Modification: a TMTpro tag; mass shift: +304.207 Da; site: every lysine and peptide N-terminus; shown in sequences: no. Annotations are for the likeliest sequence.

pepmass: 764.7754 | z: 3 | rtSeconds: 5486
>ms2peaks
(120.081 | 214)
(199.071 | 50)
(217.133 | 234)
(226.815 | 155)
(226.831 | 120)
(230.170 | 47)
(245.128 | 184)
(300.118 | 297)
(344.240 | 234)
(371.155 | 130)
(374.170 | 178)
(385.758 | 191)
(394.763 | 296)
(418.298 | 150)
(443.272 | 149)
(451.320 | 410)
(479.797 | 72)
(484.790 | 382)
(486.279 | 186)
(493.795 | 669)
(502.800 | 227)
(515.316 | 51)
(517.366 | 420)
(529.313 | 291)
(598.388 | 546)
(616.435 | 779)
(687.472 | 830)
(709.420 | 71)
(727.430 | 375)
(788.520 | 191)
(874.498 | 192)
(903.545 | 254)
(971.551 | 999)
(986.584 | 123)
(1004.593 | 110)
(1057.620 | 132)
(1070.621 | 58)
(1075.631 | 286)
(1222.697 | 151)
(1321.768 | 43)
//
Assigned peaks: 971.551 (y5); 687.472 (b4); 616.435 (b3); 598.388 (y2); 517.366 (b2); 451.320 (y1); 727.430 (y3); 1075.631 (b8); 903.545 (b6); 217.133 (internal PF-28); 120.081 (imm(F)); 874.498 (y4); 788.520 (b5); 486.279 (y5^2); 245.128 (internal PF); 374.170 (internal PFE); 1222.697 (b9); 418.298 (b1); 1057.620 (b8-18); 986.584 (b7-18); 1004.593 (b7); 709.420 (y3-18); 1070.621 (y6); 1321.768 (b10)
Best candidate: LVVATDTAFVPFEFK, 0.99
Mods: only the fixed ones; Elemental formula: C98[13C]14H172N18[15N]4O28; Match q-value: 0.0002; Precursor neutral mass: 2291.304 Da; Stretches of unproven order: none

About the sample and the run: Digestion protease: trypsin. Which instrument? Orbitrap Fusion Lumos.